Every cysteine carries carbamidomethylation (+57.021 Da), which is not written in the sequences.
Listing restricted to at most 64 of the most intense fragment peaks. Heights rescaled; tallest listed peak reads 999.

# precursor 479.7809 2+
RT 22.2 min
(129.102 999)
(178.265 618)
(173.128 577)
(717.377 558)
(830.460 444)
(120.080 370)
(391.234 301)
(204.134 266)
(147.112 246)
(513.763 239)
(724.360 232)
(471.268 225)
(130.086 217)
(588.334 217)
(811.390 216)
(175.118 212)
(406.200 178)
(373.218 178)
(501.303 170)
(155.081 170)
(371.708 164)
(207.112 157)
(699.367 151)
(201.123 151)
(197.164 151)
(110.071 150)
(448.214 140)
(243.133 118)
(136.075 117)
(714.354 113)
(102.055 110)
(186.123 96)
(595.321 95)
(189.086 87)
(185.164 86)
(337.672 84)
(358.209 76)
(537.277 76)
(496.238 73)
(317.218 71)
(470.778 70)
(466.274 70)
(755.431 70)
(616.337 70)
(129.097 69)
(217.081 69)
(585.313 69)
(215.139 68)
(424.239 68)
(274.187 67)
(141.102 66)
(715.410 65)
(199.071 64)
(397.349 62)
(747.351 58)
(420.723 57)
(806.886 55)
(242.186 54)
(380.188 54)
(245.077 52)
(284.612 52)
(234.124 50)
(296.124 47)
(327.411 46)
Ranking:
#1 KIESPSLGK: 0.99
Chemical formula: C42H75N11O14
Error: -2.3 ppm
Explained intensity: 38%
Cleavages seen: 7 of 8
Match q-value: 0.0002
Precursor neutral mass: 957.547 Da
Residues the ladder does not order: P5-S6
Annotated peaks:
- 129.10: y1-H2O
- 717.38: y7
- 830.46: y8
- 204.13: y2
- 147.11: y1
- 471.27: prec-NH3²⁺
- 130.09: y1-NH3
- 588.33: y6
- 501.30: y5
- 699.37: y7-H2O
- 102.06: Imm-E
- 186.12: y2-H2O
- 317.22: y3
- 470.78: prec-H2O²⁺
- 755.43: b7
- 242.19: b2

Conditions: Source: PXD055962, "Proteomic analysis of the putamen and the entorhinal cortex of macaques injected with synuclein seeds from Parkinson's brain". Baboons were injected in the striatum with small or large alpha-synuclein proteopathic seeds purified from Parkinson's disease brains to study prion-like spreading in primates. Proteomics of the putamen (local) and entorhinal cortex (distant) was performed to assess temporal and spatial responses to seed injection. Recorded for this sample: organism: Papio (baboon). The digesting enzyme was trypsin. Which instrument and fragmentation? Orbitrap Fusion Lumos and HCD.